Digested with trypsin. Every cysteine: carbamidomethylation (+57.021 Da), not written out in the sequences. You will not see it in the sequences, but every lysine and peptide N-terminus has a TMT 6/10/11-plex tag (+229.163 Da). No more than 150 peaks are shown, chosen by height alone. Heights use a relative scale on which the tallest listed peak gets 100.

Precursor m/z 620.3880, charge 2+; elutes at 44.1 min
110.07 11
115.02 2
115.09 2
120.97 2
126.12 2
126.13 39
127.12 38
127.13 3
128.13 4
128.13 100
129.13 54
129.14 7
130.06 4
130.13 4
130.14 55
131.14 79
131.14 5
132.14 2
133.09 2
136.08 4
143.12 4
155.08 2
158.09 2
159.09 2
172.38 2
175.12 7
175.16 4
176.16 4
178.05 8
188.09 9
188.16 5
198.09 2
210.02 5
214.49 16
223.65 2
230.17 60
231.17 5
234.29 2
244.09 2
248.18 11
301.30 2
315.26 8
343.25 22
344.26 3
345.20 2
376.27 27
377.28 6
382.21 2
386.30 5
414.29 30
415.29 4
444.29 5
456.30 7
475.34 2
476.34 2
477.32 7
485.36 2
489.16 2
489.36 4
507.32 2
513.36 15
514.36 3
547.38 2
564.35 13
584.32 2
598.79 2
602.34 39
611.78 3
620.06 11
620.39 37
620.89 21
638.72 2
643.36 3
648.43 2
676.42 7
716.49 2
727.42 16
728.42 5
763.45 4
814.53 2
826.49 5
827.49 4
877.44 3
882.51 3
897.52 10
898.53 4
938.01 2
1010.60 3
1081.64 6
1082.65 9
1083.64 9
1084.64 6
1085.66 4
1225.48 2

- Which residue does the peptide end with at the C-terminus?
  Lysine (K).

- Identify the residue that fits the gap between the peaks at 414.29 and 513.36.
  The distance between the peaks is 99.07, which fits the residue mass of valine (V), 99.07.

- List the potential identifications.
  LAVYSTK (high, 99%)

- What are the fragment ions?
  126.12 → tag reporter
126.13 → tag reporter
127.12 → tag reporter
127.13 → tag reporter
128.13 → tag reporter
128.13 → tag reporter
129.13 → tag reporter
129.14 → tag reporter
130.13 → tag reporter
130.14 → tag reporter
131.14 → tag reporter
131.14 → tag reporter
132.14 → tag reporter isotope
136.08 → Y immonium
230.17 → whole tag
231.17 → whole tag isotope
315.26 → a1
343.25 → b1
344.26 → b1 isotope
376.27 → y1
377.28 → y1 isotope
386.30 → a2
414.29 → b2
415.29 → b2 isotope
477.32 → y2
485.36 → a3
513.36 → b3
514.36 → b3 isotope
564.35 → y3
620.39 → precursor^2
620.89 → precursor^2 isotope
648.43 → a4
676.42 → b4
727.42 → y4
728.42 → y4 isotope
763.45 → b5
826.49 → y5
827.49 → y5 isotope
897.52 → y6
898.53 → y6 isotope

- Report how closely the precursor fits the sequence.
  Referenced to the computed m/z of 620.3893, the error is -2.1 ppm.